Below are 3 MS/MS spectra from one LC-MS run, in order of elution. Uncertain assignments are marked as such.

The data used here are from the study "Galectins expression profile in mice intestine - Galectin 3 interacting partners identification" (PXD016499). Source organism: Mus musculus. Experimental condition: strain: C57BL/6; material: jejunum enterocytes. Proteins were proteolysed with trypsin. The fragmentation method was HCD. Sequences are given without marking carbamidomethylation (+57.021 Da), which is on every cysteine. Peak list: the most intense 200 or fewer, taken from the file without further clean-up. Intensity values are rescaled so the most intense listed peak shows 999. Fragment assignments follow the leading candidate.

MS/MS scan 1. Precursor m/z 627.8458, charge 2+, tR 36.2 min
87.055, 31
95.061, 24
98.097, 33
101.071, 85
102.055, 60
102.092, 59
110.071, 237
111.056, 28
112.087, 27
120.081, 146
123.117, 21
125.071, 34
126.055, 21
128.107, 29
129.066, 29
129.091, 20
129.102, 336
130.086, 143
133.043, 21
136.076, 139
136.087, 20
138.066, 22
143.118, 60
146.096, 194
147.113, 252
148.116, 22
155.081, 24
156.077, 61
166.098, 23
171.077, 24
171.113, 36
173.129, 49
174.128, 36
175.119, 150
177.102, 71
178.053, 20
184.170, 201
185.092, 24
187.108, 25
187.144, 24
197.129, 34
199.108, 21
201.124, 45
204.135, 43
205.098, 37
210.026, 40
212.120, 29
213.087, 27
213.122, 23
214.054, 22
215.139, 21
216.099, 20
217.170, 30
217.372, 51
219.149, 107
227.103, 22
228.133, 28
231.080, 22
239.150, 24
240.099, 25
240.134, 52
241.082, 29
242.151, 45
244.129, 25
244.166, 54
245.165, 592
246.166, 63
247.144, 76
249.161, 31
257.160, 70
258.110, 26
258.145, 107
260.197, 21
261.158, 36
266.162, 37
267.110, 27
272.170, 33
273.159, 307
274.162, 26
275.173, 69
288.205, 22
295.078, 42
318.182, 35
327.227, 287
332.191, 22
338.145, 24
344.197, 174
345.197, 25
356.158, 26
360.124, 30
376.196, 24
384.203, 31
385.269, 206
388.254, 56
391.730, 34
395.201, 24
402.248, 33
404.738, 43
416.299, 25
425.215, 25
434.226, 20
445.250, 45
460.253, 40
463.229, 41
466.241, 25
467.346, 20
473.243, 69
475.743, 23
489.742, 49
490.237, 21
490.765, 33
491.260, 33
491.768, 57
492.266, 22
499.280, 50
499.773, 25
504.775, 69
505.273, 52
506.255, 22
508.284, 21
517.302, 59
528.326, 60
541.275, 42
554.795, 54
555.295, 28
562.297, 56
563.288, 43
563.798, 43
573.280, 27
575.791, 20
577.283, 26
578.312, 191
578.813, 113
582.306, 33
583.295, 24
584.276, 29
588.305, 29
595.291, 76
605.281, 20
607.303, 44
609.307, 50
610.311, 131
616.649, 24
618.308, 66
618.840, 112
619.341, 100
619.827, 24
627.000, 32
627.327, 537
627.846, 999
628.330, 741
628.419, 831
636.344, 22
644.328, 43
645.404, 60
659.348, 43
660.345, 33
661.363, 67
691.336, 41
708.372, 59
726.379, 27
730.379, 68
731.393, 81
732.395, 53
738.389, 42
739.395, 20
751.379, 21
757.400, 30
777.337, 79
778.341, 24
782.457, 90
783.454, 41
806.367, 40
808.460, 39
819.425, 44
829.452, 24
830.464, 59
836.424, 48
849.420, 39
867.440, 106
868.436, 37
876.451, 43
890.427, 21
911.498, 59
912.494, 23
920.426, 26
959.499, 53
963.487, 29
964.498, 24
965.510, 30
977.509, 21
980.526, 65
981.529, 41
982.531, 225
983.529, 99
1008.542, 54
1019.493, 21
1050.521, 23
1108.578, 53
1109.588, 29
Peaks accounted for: [(147.113, "y1 +K"), (275.173, "y2 +Q"), (388.254, "y3 +I"), (517.302, "y4 +E"), (645.404, "y5 +K"), (782.457, "y6 +H"), (391.730, "y6^2"), (911.498, "y7 +E"), (982.531, "y8 +A"), (491.768, "y8^2"), (273.159, "b2 +(+26)-VF"), (344.197, "b3 +A"), (473.243, "b4 +E"), (610.311, "b5 +H"), (738.389, "b6 +K"), (867.440, "b7 +E"), (434.226, "b7^2"), (980.526, "b8 +I"), (490.765, "b8^2"), (1108.578, "b9 +Q"), (554.795, "b9^2"), (129.102, "y1-H2O"), (130.086, "y1-NH3"), (257.160, "y2-H2O"), (258.145, "y2-NH3"), (499.280, "y4-H2O"), (965.510, "y8-NH3"), (849.420, "b7-H2O"), (425.215, "b7-H2O^2"), (963.487, "b8-NH3"), (98.097, "a1"), (245.165, "a2"), (582.306, "a5"), (618.840, "prec-H2O^2"), (627.846, "prec^2"), (338.145, "int(AEH)"), (395.201, "int(EHK)"), (466.241, "int(AEHK)"), (101.071, "imm. Q"), (102.055, "imm. E"), (110.071, "imm. H"), (120.081, "imm. F"), (148.116, "y1 M+1"), (246.166, "a2 M+1"), (274.162, "b2 M+1"), (345.197, "b3 M+1"), (492.266, "y8^2 M+1"), (555.295, "b9^2 M+1"), (619.341, "prec-H2O^2 M+1"), (739.395, "b6 M+1"), (783.454, "y6 M+1"), (868.436, "b7 M+1"), (912.494, "y7 M+1"), (964.498, "b8-NH3 M+1"), (981.529, "b8 M+1"), (983.529, "y8 M+1"), (1109.588, "b9 M+1")]
Sequence: (+26)-VFAEHKEIQK
Reliability: 0.35
Close rivals: n/a

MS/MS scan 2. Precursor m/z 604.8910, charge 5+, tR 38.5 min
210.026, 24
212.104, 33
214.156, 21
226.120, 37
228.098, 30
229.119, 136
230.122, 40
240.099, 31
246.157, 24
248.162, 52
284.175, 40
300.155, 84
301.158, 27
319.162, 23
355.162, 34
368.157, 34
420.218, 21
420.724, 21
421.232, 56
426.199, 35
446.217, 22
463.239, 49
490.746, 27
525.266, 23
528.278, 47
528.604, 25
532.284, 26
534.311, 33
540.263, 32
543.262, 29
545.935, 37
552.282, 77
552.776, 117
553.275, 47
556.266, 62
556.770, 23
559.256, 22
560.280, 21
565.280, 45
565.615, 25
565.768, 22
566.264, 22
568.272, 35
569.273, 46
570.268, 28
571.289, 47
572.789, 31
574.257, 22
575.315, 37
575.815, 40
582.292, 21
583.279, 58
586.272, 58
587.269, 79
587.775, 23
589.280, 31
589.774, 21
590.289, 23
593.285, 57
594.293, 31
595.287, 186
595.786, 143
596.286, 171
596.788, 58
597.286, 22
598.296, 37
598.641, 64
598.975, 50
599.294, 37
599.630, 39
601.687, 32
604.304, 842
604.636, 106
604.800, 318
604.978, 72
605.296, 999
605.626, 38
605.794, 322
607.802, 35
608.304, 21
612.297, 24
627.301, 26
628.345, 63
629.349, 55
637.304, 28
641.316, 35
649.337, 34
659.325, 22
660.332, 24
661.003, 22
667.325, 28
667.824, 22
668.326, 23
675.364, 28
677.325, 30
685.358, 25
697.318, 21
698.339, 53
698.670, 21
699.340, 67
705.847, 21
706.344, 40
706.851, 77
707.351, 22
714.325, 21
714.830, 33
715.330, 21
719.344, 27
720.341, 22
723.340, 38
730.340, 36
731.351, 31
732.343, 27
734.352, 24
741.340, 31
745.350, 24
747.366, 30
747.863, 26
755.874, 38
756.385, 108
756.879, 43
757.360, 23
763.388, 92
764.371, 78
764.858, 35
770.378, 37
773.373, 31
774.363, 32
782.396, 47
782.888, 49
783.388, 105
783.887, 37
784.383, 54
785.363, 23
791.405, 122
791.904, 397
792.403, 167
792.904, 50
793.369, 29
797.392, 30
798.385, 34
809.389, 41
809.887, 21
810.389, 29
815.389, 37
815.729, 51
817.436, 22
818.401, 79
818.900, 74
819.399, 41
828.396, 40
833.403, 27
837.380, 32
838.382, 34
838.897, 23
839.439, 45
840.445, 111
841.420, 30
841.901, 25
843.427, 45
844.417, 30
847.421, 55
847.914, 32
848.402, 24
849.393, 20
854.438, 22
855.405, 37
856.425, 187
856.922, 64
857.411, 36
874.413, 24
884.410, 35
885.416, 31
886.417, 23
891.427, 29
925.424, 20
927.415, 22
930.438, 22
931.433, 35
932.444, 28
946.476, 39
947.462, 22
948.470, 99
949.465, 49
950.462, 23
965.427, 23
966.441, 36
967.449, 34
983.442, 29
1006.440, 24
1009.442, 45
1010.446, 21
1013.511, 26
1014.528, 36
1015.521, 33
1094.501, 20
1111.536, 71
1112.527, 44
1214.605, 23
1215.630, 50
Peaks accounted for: [(284.175, "y2 +HK"), (421.232, "y3 +H"), (534.311, "y4 +I"), (649.337, "y5 +D"), (763.388, "y6 +N"), (891.427, "y7 +Q"), (446.217, "y7^2"), (948.470, "y8 +G"), (1111.536, "y9 +Y"), (556.266, "y9^2"), (641.316, "y11^2 +AV"), (705.847, "y12^2 +E"), (818.401, "y14^2 +PQ"), (545.935, "y14^3"), (660.332, "y18^3"), (815.389, "y23^3"), (848.402, "y24^3 +V"), (228.098, "b2 +(+26)-NS"), (714.325, "b6"), (927.415, "b9 +GGV"), (637.304, "b19^3"), (874.413, "y7-NH3"), (930.438, "y8-H2O"), (931.433, "y8-NH3"), (1094.501, "y9-NH3"), (697.318, "y12-NH3^2"), (809.389, "y14-H2O^2"), (559.256, "b5-H2O"), (556.770, "y9^2 M+1"), (809.887, "y14-H2O^2 M+1"), (810.389, "y14-H2O^2 M+2"), (815.729, "y23^3 M+1"), (818.900, "y14^2 M+1"), (819.399, "y14^2 M+2"), (932.444, "y8-NH3 M+1"), (949.465, "y8 M+1"), (950.462, "y8 M+2")]
Sequence: (+26)-NSSYVHGGVDASGKPQEAVYGQNDIHHK
Reliability: 0.35
Close rivals: n/a

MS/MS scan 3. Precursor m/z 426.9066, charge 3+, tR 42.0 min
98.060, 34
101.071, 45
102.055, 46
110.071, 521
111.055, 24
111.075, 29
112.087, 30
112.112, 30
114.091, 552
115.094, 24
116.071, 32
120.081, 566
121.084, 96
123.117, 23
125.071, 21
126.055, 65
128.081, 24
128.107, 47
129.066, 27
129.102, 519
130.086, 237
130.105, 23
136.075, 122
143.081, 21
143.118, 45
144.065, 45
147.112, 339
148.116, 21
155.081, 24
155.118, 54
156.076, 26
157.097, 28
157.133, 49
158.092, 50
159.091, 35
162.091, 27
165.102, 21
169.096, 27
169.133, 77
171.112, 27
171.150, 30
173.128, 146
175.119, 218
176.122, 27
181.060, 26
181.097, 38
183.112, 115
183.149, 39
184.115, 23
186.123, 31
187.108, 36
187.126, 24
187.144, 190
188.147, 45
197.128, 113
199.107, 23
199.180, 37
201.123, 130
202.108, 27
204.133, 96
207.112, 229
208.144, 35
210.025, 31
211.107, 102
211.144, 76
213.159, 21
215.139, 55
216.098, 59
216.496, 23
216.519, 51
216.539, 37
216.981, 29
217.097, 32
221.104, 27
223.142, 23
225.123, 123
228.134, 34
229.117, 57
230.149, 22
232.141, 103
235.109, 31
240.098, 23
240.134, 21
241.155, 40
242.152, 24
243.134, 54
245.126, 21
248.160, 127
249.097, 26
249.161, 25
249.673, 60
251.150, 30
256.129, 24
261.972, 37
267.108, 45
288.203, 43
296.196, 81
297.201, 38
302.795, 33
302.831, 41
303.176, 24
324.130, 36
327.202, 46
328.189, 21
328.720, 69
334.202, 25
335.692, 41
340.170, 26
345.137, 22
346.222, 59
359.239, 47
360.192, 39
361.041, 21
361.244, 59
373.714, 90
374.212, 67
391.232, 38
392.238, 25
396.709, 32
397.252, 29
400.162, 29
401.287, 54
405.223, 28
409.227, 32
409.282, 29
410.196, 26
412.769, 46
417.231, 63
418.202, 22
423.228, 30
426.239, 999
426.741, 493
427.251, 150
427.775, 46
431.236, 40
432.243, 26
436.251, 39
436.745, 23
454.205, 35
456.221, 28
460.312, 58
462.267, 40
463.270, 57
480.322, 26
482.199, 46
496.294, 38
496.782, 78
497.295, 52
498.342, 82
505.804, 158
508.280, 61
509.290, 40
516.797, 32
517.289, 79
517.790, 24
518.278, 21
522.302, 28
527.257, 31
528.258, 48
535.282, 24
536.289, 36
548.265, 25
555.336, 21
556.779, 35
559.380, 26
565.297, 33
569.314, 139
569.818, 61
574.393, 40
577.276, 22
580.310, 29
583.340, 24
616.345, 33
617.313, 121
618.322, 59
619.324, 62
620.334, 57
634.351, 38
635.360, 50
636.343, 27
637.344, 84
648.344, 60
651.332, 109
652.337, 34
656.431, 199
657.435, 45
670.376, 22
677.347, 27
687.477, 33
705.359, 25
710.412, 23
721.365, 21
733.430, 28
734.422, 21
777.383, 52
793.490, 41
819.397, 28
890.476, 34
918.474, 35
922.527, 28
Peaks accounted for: [(147.112, "y1 +K"), (248.160, "y2 +T"), (361.244, "y3 +L"), (460.312, "y4 +V"), (559.380, "y5 +V"), (656.431, "y6 +P"), (328.720, "y6^2"), (793.490, "y7 +H"), (397.252, "y7^2"), (922.527, "y8 +E"), (569.314, "y10^2 +SQ"), (229.117, "b2 +(ac)-VS"), (819.397, "b7"), (918.474, "b8 +V"), (129.102, "y1-H2O"), (130.086, "y1-NH3"), (230.149, "y2-H2O"), (116.071, "y2-NH3^2"), (516.797, "y9-H2O^2"), (517.289, "y9-NH3^2"), (211.107, "b2-H2O"), (114.091, "a1"), (201.123, "a2"), (890.476, "a8"), (296.196, "int(PVV)"), (345.137, "int(SQE)"), (409.282, "int(PVVL)"), (482.199, "int(SQEH)"), (101.071, "imm. Q"), (102.055, "imm. E"), (110.071, "imm. H"), (111.075, "imm. H M+1"), (115.094, "a1 M+1"), (130.105, "y1-H2O M+1"), (148.116, "y1 M+1"), (297.201, "int(PVV) M+1"), (517.790, "y9-NH3^2 M+1"), (569.818, "y10^2 M+1"), (657.435, "y6 M+1")]
Sequence: (ac)-VSQEHPVVLTK
Reliability: 0.90
Close rivals: n/a
Intensity explained: 30% | Backbone bonds with an ion: 10 of 10 | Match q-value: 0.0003 | Taxon: Mus musculus